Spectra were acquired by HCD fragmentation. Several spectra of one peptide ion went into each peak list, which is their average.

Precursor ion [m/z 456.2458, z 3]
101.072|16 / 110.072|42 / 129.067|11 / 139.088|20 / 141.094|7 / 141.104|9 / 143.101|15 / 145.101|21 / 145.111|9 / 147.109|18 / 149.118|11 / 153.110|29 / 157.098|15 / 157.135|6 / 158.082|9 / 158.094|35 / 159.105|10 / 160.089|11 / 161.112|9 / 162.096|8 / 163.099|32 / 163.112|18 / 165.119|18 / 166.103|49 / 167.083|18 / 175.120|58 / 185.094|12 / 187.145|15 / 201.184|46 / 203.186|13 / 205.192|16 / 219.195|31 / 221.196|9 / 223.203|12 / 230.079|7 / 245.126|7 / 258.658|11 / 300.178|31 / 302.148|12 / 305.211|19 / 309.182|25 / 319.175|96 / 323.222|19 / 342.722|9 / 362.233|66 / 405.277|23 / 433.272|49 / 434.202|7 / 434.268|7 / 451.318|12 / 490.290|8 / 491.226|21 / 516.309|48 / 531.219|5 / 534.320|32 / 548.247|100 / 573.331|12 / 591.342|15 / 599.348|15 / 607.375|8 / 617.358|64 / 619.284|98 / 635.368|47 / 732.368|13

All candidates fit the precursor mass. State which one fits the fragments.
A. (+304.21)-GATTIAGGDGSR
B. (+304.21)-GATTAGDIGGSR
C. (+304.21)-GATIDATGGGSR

Answer: A ((+304.21)-GATTIAGGDGSR).

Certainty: confident, 99%
Identified fragments: 101.072 [int. AG-28] | 129.067 [int. AG] | 158.094 [y1-17] | 160.089 [y3(2+)] | 175.120 [y1] | 230.079 [int. GGD] | 245.126 [y2-17] | 302.148 [y3-17] | 305.211 [intact tag] | 319.175 [y3] | 362.233 [b1] | 405.277 [a2] | 433.272 [b2] | 434.202 [y4] | 434.268 [b2 M+1] | 491.226 [y5] | 516.309 [b3-18] | 531.219 [y6-17] | 534.320 [b3] | 548.247 [y6] | 607.375 [a4] | 617.358 [b4-18] | 619.284 [y7] | 635.368 [b4] | 732.368 [y8]